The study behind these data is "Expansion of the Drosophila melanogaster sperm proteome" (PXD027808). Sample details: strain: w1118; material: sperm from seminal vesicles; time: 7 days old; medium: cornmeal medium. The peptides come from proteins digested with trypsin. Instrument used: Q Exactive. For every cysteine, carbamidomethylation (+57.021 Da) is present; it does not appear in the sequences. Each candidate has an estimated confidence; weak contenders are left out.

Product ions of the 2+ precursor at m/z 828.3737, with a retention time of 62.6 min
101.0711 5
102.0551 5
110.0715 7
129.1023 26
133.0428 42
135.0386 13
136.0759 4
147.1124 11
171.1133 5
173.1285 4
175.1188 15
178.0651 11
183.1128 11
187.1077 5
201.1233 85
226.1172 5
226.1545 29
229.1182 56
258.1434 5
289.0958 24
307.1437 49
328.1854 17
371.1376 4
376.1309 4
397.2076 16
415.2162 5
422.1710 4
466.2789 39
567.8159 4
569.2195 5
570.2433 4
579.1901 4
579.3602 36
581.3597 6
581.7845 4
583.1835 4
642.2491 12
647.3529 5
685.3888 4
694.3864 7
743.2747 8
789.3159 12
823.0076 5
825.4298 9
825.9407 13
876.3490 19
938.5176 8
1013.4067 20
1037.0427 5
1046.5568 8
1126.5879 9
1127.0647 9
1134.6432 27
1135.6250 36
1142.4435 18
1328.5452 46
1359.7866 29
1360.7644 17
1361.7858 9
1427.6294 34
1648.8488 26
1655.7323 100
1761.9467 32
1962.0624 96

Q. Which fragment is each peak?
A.
- y1 +K, 147.1124
- y2 +C, 307.1437
- y3 +D, 422.1710
- y5 +GY, 642.2491
- y6 +F, 789.3159
- y7 +S, 876.3490
- y8 +H, 1013.4067
- y9 +E, 1142.4435
- y11 +SV, 1328.5452
- y12 +V, 1427.6294
- b2 +DI, 229.1182
- b3 +V, 328.1854
- b4 +S, 415.2162
- y1-H2O, 129.1023
- b4-H2O, 397.2076
- a2, 201.1233
- p, 1655.7323
- E immonium, 102.0551
- H immonium, 110.0715
- C(cam) immonium, 133.0428
- Y immonium, 136.0759

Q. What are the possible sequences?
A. DIVSVEHSFGYDCK (firm, 99%)

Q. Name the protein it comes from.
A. AT05261p (CG31652, Q58CJ1), residues 27 to 40.

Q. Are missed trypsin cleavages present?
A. There are none.

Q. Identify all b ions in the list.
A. b2, b3 and b4.